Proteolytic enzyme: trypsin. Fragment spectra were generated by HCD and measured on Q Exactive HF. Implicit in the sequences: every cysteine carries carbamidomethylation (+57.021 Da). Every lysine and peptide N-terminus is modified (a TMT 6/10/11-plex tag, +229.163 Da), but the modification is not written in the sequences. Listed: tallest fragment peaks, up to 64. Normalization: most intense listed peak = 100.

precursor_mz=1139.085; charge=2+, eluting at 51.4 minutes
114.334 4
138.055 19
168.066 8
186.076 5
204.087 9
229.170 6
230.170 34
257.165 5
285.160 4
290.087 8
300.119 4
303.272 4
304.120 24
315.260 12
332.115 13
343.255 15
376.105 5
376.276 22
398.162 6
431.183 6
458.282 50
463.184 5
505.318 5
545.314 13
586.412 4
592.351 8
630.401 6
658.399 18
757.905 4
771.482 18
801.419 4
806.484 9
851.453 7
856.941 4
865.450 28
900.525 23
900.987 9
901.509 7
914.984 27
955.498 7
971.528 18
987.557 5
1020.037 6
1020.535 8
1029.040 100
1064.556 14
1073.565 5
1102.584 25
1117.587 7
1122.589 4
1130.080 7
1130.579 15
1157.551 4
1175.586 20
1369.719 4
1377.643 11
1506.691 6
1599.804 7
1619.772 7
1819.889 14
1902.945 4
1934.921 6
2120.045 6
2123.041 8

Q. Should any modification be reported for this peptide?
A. No, none.

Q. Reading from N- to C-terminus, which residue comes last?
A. Methionine, M.

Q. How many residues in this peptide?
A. The peptide is 18 residues long.

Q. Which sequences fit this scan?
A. IDSLLESDRQQSQVLDAM - firm, 99%

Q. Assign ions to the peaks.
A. {"230.170": "tag ion", "315.260": "a1", "343.255": "b1", "458.282": "b2", "545.314": "b3", "630.401": "a4", "658.399": "b4", "757.905": "b11^2", "771.482": "b5", "801.419": "b12^2", "856.941": "b13-NH3^2", "865.450": "b13^2", "900.525": "b6", "914.984": "b14^2", "971.528": "b15^2", "987.557": "b7", "1020.037": "b16-H2O^2", "1020.535": "b16-NH3^2", "1029.040": "b16^2", "1064.556": "b17^2", "1102.584": "b8", "1130.080": "p-H2O^2", "1130.579": "p-NH3^2", "1175.586": "y10", "1369.719": "b10-NH3", "1377.643": "y12", "1506.691": "y13", "1619.772": "y14", "1819.889": "y16", "1934.921": "y17"}

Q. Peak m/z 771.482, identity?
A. m/z: 771.482 | Ion: b5 | Description: the first 5 residues (IDSLL), charge 1+

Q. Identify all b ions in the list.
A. b1, b2, b3, b4, b5, b6, b7, b8, b11, b12, b13, b14, b15, b16 and b17.

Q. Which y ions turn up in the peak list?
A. y10, y12, y13, y14, y16 and y17.

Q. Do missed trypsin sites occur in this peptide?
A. The peptide has 1, after R9.